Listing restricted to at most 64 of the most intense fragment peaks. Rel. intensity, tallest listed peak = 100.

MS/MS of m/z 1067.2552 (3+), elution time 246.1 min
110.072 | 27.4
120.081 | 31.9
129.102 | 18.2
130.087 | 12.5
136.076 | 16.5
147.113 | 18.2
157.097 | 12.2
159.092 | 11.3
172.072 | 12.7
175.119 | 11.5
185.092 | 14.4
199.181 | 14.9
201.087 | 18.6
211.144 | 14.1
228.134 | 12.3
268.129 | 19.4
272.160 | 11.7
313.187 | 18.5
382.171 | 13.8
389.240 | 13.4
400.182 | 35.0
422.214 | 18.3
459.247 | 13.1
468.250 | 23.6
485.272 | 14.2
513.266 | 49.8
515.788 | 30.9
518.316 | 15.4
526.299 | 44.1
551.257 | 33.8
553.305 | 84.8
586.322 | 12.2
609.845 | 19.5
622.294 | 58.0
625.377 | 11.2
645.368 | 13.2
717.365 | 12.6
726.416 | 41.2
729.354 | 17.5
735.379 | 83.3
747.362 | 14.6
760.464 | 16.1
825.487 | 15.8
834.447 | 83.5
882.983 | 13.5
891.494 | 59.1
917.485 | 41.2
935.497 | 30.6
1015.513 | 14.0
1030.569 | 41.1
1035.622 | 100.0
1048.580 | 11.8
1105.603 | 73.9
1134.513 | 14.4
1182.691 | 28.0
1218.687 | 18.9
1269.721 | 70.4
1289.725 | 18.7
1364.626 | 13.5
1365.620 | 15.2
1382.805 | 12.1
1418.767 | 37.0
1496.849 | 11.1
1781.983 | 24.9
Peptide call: [Carbamyl]-QLHEAIVTLGLAEPSTNISFPLVTVHLEK (confidence 99%)
Theoretical neutral mass: 3198.7289 Da; Error: +4.7 ppm; Cleavages seen: 23 of 28; From protein: Leucine-rich PPR motif-containing protein, mitochondrial (LRPPRC, P42704); Position in protein: 807-835; Stretches of unproven order: L2-H3, P14-T16, P21-L22, L27-E28
Ions assigned: 110.072 = imm(H), 120.081 = imm(F), 129.102 = y(1)-18, 130.087 = y(1)-17, 147.113 = y(1), 157.097 = PS-28 internal, 172.072 = b(1), 185.092 = PS internal, 201.087 = EA internal, 211.144 = PL internal, 228.134 = NI internal, 268.129 = b(2)-17, 272.160 = TLG internal, 313.187 = y(5)^2, 389.240 = y(3), 400.182 = PSTN internal, 422.214 = b(3), 459.247 = b(8)-18^2, 468.250 = b(8)^2, 513.266 = PSTNI internal, 515.788 = b(9)-18^2, 518.316 = y(9)^2, 526.299 = y(4), 551.257 = b(4), 553.305 = b(10)^2, 609.845 = b(11)^2, 622.294 = b(5), 645.368 = b(12)^2, 717.365 = b(6)-18, 726.416 = y(6), 735.379 = b(6), 825.487 = y(7), 834.447 = b(7), 882.983 = y(16)-17^2, 891.494 = y(16)^2, 917.485 = b(8)-18, 935.497 = b(8), 1030.569 = b(9)-18, 1035.622 = y(9), 1048.580 = b(9), 1105.603 = b(10), 1182.691 = y(10), 1218.687 = b(11), 1269.721 = y(11), 1289.725 = b(12), 1382.805 = y(12), 1418.767 = b(13), 1496.849 = y(13), 1781.983 = y(16)

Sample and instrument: The biological material was derived from Homo sapiens. Experimental condition: material: cell line; strain: KURAMOCHI. Proteins were digested with trypsin. Spectra were acquired by HCD fragmentation.